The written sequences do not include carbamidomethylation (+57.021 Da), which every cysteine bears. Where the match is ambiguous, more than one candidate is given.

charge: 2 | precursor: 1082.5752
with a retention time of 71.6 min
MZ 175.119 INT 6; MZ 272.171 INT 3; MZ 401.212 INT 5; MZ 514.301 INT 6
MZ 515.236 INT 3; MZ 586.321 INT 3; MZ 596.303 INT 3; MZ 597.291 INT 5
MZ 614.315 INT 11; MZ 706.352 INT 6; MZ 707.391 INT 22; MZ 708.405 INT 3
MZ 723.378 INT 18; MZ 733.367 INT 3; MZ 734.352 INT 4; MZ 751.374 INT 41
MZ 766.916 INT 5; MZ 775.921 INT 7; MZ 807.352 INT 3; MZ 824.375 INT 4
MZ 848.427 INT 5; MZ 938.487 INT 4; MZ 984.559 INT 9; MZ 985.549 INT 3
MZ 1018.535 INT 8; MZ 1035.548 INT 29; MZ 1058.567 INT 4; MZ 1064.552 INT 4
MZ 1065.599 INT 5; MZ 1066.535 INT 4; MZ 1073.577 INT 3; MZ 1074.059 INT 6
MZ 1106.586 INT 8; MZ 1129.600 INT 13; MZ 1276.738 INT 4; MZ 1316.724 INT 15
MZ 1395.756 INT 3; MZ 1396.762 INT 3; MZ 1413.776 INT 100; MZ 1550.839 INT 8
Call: ASLENVHPPIAPPPTEIPER, 0.99
Modifications: none | Calculated mass: 2163.1324 Da | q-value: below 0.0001 | Protein's organism: Homo sapiens | Residues whose order the peaks leave open: A1-V6, P9-I10, P13-E16, P18-E19
Annotated peaks: y1 = 175.119, y3 = 401.212, y4 = 514.301, a6 = 586.321, b6-H2O = 596.303, b6-NH3 = 597.291, b6 = 614.315, y13++ = 707.391, a7 = 723.378, b7-H2O = 733.367, b7-NH3 = 734.352, b7 = 751.374, y14-H2O++ = 766.916, y14++ = 775.921, b8 = 848.427, y8 = 938.487, y9 = 1035.548, b10 = 1058.567, p-H2O++ = 1073.577, p-NH3++ = 1074.059, y10 = 1106.586, b11 = 1129.600, y12 = 1316.724, y13-H2O = 1395.756, y13-H2O iso1 = 1396.762, y13 = 1413.776, y14 = 1550.839

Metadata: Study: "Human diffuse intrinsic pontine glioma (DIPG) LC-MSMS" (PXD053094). The sample analysed here came from Homo sapiens. Recorded for this sample: material: anti-Flag immunoprecipitate from whole-cell lysate; extract: Flag affinity pull-down, SDS-PAGE gel bands. Proteins were proteolysed with trypsin. How were the spectra acquired? On Q Exactive HF, using HCD.